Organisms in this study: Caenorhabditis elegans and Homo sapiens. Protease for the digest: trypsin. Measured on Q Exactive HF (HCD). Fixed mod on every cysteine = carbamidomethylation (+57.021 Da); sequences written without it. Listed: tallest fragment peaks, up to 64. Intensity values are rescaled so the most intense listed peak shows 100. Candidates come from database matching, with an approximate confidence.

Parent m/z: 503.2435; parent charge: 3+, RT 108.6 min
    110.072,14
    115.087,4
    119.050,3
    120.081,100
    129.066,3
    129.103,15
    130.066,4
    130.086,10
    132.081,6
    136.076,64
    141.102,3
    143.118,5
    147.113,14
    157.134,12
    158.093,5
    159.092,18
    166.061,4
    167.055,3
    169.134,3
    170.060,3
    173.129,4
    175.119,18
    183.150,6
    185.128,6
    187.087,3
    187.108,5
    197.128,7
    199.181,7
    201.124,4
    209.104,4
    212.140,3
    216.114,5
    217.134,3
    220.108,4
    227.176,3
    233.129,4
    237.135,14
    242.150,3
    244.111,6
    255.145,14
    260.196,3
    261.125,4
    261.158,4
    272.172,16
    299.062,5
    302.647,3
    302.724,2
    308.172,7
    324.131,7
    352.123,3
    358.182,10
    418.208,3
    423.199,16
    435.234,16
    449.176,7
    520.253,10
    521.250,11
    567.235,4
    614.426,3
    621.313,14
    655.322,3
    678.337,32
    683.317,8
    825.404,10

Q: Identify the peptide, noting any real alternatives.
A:
* VHADPYFGWYPR, 99%

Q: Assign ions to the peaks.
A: immonium H 110.072; immonium F 120.081; immonium Y 136.076; y1-NH3 158.093; immonium W 159.092; y1 175.119; int HA 209.104; int PY-CO 233.129; b2 237.135; y2-NH3 255.145; int PY 261.125; y2 272.172; y4-NH3 2+ 302.647; b3 308.172; int HAD 324.131; y3-NH3 418.208; b4 423.199; y3 435.234; b5 520.253; y4 621.313; a6 655.322; y5 678.337; b6 683.317; y6 825.404

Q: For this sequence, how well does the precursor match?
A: Expected m/z 503.2421; deviation +2.8 ppm.

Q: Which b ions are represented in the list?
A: b2, b3, b4, b5 and b6.

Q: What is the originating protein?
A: Laminin-like protein lam-2 (lam-2, Q18823, Caenorhabditis elegans), residues 635 to 646.

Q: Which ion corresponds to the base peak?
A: The signal at m/z 120.081 is annotated immonium F: the immonium ion of phenylalanine.